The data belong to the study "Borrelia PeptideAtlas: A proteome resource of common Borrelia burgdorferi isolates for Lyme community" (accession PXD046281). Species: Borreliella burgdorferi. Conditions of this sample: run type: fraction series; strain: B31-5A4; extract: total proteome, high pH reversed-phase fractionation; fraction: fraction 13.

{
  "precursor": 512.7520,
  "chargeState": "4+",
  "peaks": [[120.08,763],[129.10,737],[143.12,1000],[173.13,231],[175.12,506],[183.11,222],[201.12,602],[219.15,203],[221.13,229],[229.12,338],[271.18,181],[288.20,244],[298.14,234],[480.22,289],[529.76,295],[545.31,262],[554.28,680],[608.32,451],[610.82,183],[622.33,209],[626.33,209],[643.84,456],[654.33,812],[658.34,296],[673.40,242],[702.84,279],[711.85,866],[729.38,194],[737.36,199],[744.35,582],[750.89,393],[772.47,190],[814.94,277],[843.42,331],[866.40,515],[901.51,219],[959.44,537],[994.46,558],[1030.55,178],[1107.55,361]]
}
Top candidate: unassigned
Neutral mass: 2046.979 Da